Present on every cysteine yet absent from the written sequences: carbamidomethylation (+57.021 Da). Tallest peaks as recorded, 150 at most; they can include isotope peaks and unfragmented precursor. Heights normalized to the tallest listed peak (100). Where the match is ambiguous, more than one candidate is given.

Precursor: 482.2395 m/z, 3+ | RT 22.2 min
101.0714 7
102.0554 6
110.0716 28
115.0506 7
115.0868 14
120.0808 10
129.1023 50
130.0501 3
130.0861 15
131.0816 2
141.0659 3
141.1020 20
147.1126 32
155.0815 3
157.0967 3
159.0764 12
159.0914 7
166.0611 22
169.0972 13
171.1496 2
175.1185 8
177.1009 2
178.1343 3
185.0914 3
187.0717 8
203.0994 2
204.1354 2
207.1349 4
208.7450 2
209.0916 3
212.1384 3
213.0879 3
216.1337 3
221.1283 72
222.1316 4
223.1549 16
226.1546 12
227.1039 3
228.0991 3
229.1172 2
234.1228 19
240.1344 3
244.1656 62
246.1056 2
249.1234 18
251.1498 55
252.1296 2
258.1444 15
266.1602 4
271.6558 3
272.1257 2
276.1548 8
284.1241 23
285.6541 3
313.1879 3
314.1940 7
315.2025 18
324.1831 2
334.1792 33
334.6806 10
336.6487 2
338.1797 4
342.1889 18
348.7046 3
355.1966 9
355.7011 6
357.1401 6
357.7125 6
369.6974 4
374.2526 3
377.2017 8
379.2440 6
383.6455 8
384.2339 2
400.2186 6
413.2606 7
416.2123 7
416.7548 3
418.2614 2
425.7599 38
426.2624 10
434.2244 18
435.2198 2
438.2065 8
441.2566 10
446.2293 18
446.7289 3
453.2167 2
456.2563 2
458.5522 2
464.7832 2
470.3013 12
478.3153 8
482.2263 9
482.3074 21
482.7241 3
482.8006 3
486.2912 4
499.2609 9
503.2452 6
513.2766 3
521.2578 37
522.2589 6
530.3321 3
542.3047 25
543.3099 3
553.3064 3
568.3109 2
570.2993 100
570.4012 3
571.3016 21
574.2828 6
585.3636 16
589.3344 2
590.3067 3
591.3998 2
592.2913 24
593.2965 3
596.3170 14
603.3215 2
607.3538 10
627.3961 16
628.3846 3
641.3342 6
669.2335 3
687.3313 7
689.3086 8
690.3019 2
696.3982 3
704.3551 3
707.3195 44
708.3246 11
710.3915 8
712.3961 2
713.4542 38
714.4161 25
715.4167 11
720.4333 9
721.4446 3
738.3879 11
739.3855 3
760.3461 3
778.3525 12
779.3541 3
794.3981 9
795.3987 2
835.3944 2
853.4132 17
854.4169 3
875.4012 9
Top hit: GGARVEPADASGTEK
Chance of being right: 99%
Theoretical neutral mass: 1443.6954 Da | Mass error: +0.9 ppm | Explained intensity: 47% | Cleavages seen: 12 of 14 | From protein: 4-trimethylaminobutyraldehyde dehydrogenase (ALDH9A1, P49189) | Order taken from the database: A3-R4
Peak annotations:
y1: 147.1126
y2: 276.1548
y3: 377.2017
y4: 434.2244
y5: 521.2578
y6: 592.2913
y7: 707.3195
y8: 778.3525
y9: 875.4012
y9^2: 438.2065
b2: 115.0506
b4: 342.1889
b5: 441.2566
b5^2: 221.1283
b6: 570.2993
b6^2: 285.6541
b7^2: 334.1792
b8: 738.3879
b8^2: 369.6974
b9: 853.4132
y1-H2O: 129.1023
y1-NH3: 130.0861
y2-H2O: 258.1444
y4-H2O: 416.2123
y5-H2O: 503.2452
y5-H2O^2: 252.1296
y6-H2O: 574.2828
y7-H2O: 689.3086
y7-NH3: 690.3019
y8-H2O: 760.3461
b9-H2O: 835.3944
a4: 314.1940
a5: 413.2606
a6: 542.3047
a8: 710.3915
internal SGT-H2O: 228.0991
internal SGT: 246.1056
internal PAD: 284.1241
internal ARVE: 456.2563
imm E: 102.0554
b7^2+i: 334.6806
y5+i: 522.2589
a6+i: 543.3099
b6+i: 571.3016
y6+i: 593.2965
y7+i: 708.3246
b8+i: 739.3855
y8+i: 779.3541
b9+i: 854.4169
Probably co-isolated: RQVDQLTNDKAR, 3+, precursor 481.93. Ions: y1 175.1185, y3 374.2526, b3 384.2339, b4 499.2609, y5 603.3215

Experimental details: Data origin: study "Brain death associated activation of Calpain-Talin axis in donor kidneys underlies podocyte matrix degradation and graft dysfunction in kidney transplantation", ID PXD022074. Sample species: Homo sapiens. Sample conditions: run type: fraction series; material: kidney cortex biopsy, pooled; fraction: gel slice 13. Enzymatic digestion was performed using trypsin. Instrument: Q Exactive HF.